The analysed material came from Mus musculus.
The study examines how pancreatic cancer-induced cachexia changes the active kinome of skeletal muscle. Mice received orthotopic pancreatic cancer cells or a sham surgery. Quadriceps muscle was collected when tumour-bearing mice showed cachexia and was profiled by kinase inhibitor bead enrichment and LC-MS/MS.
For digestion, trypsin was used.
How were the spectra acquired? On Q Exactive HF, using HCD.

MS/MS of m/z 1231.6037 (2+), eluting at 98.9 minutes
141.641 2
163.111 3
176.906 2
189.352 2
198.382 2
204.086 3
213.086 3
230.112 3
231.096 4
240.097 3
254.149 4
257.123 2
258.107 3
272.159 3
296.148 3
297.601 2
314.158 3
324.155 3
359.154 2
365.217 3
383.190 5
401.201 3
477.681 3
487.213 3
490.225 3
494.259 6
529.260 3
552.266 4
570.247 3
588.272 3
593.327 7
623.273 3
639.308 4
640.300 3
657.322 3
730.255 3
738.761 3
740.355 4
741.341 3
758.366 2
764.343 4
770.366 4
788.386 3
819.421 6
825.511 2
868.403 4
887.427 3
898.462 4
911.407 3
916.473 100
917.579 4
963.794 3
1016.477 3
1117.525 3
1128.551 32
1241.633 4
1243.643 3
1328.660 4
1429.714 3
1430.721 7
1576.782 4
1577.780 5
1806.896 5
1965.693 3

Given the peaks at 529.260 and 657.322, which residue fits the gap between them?
Gap 128.062: glutamine (Q), residue mass 128.059.

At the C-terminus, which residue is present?
K = lysine.

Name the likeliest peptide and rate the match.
{"GLTEQQTQFTSLPDPPEVEFAK": "99%"}

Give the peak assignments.
y3 +FAK 365.217, y4 +E 494.259, y5 +V 593.327, y7 +PE 819.421, y8 +P 916.473, y10 +PD 1128.551, y11 +L 1241.633, y12 +S 1328.660, y13 +T 1429.714, y14 +F 1576.782, b3 +GLT 272.159, b4 +E 401.201, b5 +Q 529.260, b6 +Q 657.322, b7 +T 758.366, y8-H2O 898.462, b3-H2O 254.149, b4-H2O 383.190, b6-H2O 639.308, b7-H2O 740.355, b7-NH3 741.341, PD internal 213.086, QT internal 230.112, TE internal 231.096, EQ-H2O internal 240.097, QQ internal 257.123, EQ internal 258.107, PPE internal 324.155, TEQ internal 359.154, TEQQ internal 487.213, PPEVE internal 552.266, y14 isotope 1577.780

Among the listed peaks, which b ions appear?
b3, b4, b5, b6 and b7.

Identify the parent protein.
Nebulin (Neb, A0A571BF58), residues 240 to 261 (not unique: other genes encoding it, 1).

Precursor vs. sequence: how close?
The m/z calculates to 1231.6079, so the error is -3.4 ppm.